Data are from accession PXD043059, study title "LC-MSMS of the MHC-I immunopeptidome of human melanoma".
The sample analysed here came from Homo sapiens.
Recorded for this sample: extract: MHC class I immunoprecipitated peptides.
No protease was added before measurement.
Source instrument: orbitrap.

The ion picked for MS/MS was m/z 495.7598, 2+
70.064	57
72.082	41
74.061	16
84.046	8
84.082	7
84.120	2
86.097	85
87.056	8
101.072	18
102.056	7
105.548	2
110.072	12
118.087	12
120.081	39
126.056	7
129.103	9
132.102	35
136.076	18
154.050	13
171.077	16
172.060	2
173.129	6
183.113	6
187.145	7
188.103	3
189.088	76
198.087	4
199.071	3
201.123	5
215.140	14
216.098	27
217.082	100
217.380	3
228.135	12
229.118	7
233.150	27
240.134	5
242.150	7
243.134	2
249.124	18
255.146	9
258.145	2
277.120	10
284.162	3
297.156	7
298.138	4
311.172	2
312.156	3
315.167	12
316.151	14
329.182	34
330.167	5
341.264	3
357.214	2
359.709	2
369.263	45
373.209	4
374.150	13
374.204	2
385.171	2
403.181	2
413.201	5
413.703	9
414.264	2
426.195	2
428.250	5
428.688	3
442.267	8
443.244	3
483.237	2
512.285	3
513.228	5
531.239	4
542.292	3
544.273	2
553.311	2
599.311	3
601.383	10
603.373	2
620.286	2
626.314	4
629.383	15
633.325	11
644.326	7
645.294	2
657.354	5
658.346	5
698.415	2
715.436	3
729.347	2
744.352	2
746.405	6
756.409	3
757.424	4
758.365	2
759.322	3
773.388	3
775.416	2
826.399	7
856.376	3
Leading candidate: SEVSQLNTI
Probability: 0.99
Error: +2.1 ppm
Protein match: Thyroid receptor-interacting protein 11 (TRIP11, Q15643)
Species: Homo sapiens
Stretches of unproven order: S1-E2
Fragment matches: 72.082 -> imm. V, 74.061 -> imm. T, 84.046 -> imm. E-H2O, 86.097 -> imm. L/I, 87.056 -> imm. N, 101.072 -> imm. Q, 102.056 -> imm. E, 132.102 -> y1, 188.103 -> int SQ-CO, 189.088 -> a2, 198.087 -> int SQ-H2O, 199.071 -> b2-H2O, 201.123 -> int EV-CO, 215.140 -> y2-H2O, 216.098 -> int SQ, 217.082 -> b2, 228.135 -> int LN, 229.118 -> int EV, 233.150 -> y2, 242.150 -> int QL, 297.156 -> int VSQ-H2O, 298.138 -> b3-H2O, 315.167 -> int VSQ, 316.151 -> b3, 329.182 -> y3-H2O, 330.167 -> y3-NH3, 385.171 -> b4-H2O, 403.181 -> b4, 428.250 -> int VSQL, 442.267 -> y4-H2O, 513.228 -> b5-H2O, 531.239 -> b5, 626.314 -> b6-H2O, 644.326 -> b6, 657.354 -> y6-H2O, 658.346 -> y6-NH3, 758.365 -> b7